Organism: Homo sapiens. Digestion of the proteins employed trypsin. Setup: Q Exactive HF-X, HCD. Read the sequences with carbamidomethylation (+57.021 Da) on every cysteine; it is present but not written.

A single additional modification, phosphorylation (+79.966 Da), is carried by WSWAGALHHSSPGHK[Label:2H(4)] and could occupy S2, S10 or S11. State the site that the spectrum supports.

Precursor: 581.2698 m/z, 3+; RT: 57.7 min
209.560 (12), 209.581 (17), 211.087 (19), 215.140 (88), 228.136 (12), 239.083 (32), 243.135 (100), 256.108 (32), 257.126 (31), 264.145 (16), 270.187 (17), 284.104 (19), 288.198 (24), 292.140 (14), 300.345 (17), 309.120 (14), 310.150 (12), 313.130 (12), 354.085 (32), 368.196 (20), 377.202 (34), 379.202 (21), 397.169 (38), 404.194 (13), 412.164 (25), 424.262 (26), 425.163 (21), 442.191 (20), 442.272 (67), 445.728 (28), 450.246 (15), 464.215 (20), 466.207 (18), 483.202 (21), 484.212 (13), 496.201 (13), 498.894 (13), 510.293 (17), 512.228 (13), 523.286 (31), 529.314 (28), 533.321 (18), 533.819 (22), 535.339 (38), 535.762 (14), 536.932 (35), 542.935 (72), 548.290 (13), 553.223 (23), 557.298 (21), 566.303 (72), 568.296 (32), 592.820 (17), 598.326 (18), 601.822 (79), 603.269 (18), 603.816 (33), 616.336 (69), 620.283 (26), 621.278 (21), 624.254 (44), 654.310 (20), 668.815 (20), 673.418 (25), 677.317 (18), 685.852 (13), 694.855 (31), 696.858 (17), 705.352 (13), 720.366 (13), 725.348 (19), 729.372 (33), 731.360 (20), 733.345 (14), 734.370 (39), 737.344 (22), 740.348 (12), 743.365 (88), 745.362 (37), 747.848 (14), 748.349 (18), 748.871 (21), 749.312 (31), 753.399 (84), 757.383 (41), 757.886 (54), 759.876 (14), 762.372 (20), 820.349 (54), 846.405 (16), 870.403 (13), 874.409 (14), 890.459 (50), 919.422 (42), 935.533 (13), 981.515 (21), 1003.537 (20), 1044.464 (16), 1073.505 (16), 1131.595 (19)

The modification resides on S2; written in full, WS[Phospho]WAGALHHSSPGHK[Label:2H(4)]. With the modification on S2 there is a fit to y11++ at 566.303, y12++ at 601.822 and y7 at 753.399; with it on S10 there is not. The modification must be on S2, not on S11, to fit y11++ at 566.303, y12++ at 601.822 and y7 at 753.399.

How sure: 0.99
Interpreted peaks:
mz,ion
256.108,b2-H3PO4
270.187,y2-H2O
288.198,y2
292.140,int(PGH)
354.085,b2
368.196,y7-H2O++
377.202,y7++
424.262,y4-H2O
442.191,b3-H3PO4
442.272,y4
445.728,y8++
529.314,y5
557.298,y11-H2O++
566.303,y11++
592.820,y12-H2O++
598.326,y6-H2O
601.822,y12++
616.336,y6
685.852,y13-H2O++
694.855,y13++
729.372,y14-H3PO4++
753.399,y7
890.459,y8
1003.537,y9
1131.595,y11